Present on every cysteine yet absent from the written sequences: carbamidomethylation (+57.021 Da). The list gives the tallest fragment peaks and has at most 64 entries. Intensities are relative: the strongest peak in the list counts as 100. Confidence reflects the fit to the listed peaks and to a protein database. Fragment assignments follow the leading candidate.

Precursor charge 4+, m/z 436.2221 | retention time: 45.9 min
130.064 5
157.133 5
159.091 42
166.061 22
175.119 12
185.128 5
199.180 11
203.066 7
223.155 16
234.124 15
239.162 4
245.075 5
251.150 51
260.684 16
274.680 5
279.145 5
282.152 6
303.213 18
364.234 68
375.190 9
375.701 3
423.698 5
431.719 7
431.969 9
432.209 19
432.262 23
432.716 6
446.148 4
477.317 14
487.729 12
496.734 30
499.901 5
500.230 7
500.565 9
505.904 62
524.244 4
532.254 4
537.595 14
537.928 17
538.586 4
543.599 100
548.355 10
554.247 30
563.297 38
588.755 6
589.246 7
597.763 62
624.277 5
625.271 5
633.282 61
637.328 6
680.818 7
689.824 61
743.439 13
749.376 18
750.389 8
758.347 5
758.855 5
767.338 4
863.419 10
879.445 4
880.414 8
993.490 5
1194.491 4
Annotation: 175.119: y_1 +R, 303.213: y_2 +K, 563.297: y_4 +ME, 282.152: y_4(2+), 749.376: y_5 +W, 375.190: y_5(2+), 863.419: y_6 +N, 432.209: y_6(2+), 496.734: y_7(2+) +E, 554.247: y_8(2+) +D, 597.763: y_9(2+) +S, 633.282: y_10(2+) +A, 689.824: y_11(2+) +I, 758.347: y_12(2+) +H, 505.904: y_12(3+), 543.599: y_13(3+) +I, 364.234: b_3 +IIH, 477.317: b_4 +I, 239.162: b_4(2+), 548.355: b_5 +A, 274.680: b_5(2+), 993.490: b_9, 423.698: y_6-NH3(2+), 487.729: y_7-H2O(2+), 588.755: y_9-H2O(2+), 589.246: y_9-NH3(2+), 624.277: y_10-H2O(2+), 680.818: y_11-H2O(2+), 199.180: a_2, 431.719: p-H2O(4+), 431.969: p-NH3(4+), 157.133: internal IA-CO, 185.128: internal IA, 203.066: internal SD, 223.155: internal IH-CO, 245.075: internal DE, 251.150: internal IH, 446.148: internal SDEN, 159.091: Imm-W, 758.855: y_12(2+) iso1
Peptide call: IIHIASDENWMEKR
P(correct): 99%
Runners-up: -
Mods: none | Calculated monoisotopic mass: 1740.8617 Da | Error: -1.4 ppm | Protein match: Pre-mRNA-splicing factor cwf28 (cwf28, O43031) | Position in protein: 55-68 | Organism: Schizosaccharomyces pombe | Observed mass: 1740.859 Da

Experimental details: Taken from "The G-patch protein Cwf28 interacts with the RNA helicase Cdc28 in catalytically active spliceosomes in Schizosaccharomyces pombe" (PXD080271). Material from Schizosaccharomyces pombe was analysed. The sample: strain: h- cwf28-TAP::KanMX4; genotype: Cwf28 C-terminally TAP-tagged; material: tandem affinity purification eluate from cells; treatment: bait: Cwf28-TAP; medium: YE + 5S, 32 °C; extract: tandem affinity purification, tryptic digest. Protease for the digest: trypsin. The instrument was LTQ Orbitrap Elite, and the fragmentation method was HCD.